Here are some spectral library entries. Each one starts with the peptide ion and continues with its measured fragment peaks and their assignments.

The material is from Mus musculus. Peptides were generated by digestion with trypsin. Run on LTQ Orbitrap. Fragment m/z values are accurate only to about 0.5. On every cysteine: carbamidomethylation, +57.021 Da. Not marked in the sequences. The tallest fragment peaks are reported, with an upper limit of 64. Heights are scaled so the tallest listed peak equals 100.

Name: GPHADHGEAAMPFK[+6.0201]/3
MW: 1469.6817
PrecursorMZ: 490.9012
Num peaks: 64
274.10 5
308.26 8
324.13 5
336.92 7
354.26 5
359.85 5
383.47 3
392.24 4
397.26 7 y3
401.42 15 b8^2
419.47 5
427.49 4
433.27 3
433.88 11
436.75 6
437.47 3
438.94 15
439.79 100 y12^3
440.95 3
442.06 4
443.03 4
446.27 4
447.18 4
452.11 11
454.59 5
455.33 6
457.94 5
460.67 6
461.36 3
465.76 4
466.61 14
468.45 4
471.38 4
472.57 26 b10^2
473.42 10
475.25 4
476.01 4
478.45 13 b5
479.43 55
481.70 27
482.39 6
484.10 10
485.07 5
499.98 3
523.72 4
525.80 3
528.47 5 y4
529.88 4
532.32 4
537.79 9 b11^2
555.12 4
581.37 3
586.93 4
590.54 18 y11^2
594.49 5
599.55 5 y5
615.33 5 b6
626.58 6
650.06 3
659.11 18 y12^2
660.18 6
670.43 16 y6
755.55 5
856.56 6 y8
Certainty: 99%

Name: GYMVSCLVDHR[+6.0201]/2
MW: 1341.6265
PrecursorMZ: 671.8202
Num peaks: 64
306.82 10
318.28 53 y2
352.05 10 b3
353.17 9
422.89 7
433.27 24 y3
446.70 19 y7^2
487.47 21
496.27 24 y8^2
521.37 9
532.37 10 y4
553.16 7
561.64 40 y9^2
562.40 13
573.36 10
579.05 12
591.06 14
599.05 9
599.82 20
600.54 11
616.58 9
622.05 7
623.90 13
626.68 38
627.95 11
628.56 12
631.93 15
634.76 8
635.50 21
636.47 12
639.17 8
640.91 22
642.11 10
645.31 33 y5
647.66 39
648.84 26
649.62 34
651.23 12
653.27 49
654.35 24
655.61 16
660.22 8
661.78 16
662.89 79 p-H2O^2
697.65 11
703.37 9
708.38 14
721.75 15
726.03 16
805.34 23 y6
806.38 7 y6 13C
811.18 8 b7
833.72 19
836.00 10
891.49 17
892.36 100 y7
893.36 35 y7 13C
908.39 9
910.33 8 b8
911.39 8
991.47 52 y8
992.72 19
1122.55 8 y9
1162.56 12 b10
Certainty: 99%

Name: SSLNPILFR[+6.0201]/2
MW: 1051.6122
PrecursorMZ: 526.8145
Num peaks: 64
175.07 2
181.13 3 y1
228.16 7
270.06 7 b3-H2O
288.04 2 b3
326.25 4 y5^2
328.14 14 y2
357.20 3
374.32 2
382.44 2
383.51 6
384.28 4
385.18 3
402.14 23 b4
413.61 2
420.54 2
426.28 3
438.67 2
439.71 14 y7^2
440.54 2
441.30 9 y3
473.26 2
474.32 2
481.14 2
482.07 2
483.30 2
493.06 2
495.07 3
495.80 2
496.74 2
498.22 2
499.34 2 b5
508.61 6
509.42 5
510.95 2
513.89 2
516.00 2
517.69 27 p-H2O^2
518.40 4
551.79 2
554.46 3 y4
567.26 2
582.11 3
595.27 4 b6-NH3
612.47 5 b6
626.52 2
637.53 1
651.44 100 y5
652.33 2 y5 13C
688.29 3
689.03 2
689.93 3
690.59 2
708.27 6 b7-NH3
725.33 6 b7
764.50 2
765.60 38 y6
851.49 2
853.67 4
854.51 3
855.44 4 b8-NH3
872.52 2 b8
878.72 8 y7
976.52 2
Certainty: 99%

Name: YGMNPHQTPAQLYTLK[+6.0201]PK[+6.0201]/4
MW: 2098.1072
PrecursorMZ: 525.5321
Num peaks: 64
381.34 7
403.25 6
419.17 5
438.12 6
440.34 9
454.33 6
456.65 5
465.68 6
466.37 34 b4
467.33 31
468.39 5
489.11 5
494.37 6
495.55 12
497.58 8 y4
503.63 9
504.58 5
507.23 18
508.17 14
512.32 8
513.25 28
514.32 12
515.86 17
516.47 37
517.08 70
540.27 7
545.58 21 y14^3
549.38 9 b10^2
558.05 8
565.32 6
566.36 8
572.09 5
577.67 6
581.83 6
582.54 11
583.54 22 y15^3
584.66 6
585.87 7 y10^2
594.44 5
595.50 10
598.48 21 y5
599.52 5 y5 13C
604.38 11 b11-H2O^2
605.13 20
610.59 6
613.29 25 b11^2
614.00 12
621.27 9
627.28 55 y16^3
636.43 6 y11^2
640.46 16
645.44 8
646.37 100 y17^3
647.51 5
656.19 6
661.17 13
670.12 33 b12^2
700.66 7
761.52 16 y6
779.62 5
817.42 10 y14^2
822.68 8
852.59 8
874.63 7
Certainty: 99%

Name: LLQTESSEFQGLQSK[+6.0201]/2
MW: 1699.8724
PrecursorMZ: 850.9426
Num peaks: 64
350.35 6 y3-H2O
351.40 7
368.27 16 y3
481.26 7 y4
537.36 6
538.33 44 y5
567.43 10 b5-H2O
573.45 7
585.31 14 b5
592.41 4
649.50 5
654.37 7 b6-H2O
666.36 24 y6
672.47 6 b6
720.16 10
728.82 40
729.80 17
737.83 25 y13^2
741.51 9 b7-H2O
759.25 4 b7
795.71 4
796.72 7
812.90 18
813.53 33 y7
814.58 13 y7 13C
815.25 86
816.27 7
823.82 4
824.48 4
828.44 5
829.61 5
832.81 47
833.51 31
841.93 100 p-H2O^2
870.36 11 b8-H2O
888.41 14 b8
923.85 11
942.57 20 y8
1017.47 8 b9-H2O
1028.53 6
1029.57 27 y9
1035.42 19 b9
1052.81 5
1053.72 4
1099.59 4 y10-NH3
1108.54 7
1116.49 76 y10
1145.35 13 b10-H2O
1148.91 4
1163.45 36 b10
1220.52 10 b11
1245.44 16 y11
1247.42 4
1297.60 7
1315.54 13 b12-H2O
1328.68 5 y12-H2O
1332.96 4
1333.63 36 b12
1346.01 6
1346.70 17 y12
1443.69 10 b13-H2O
1461.60 31 b13
1530.53 4
1548.67 7 b14
Certainty: 99%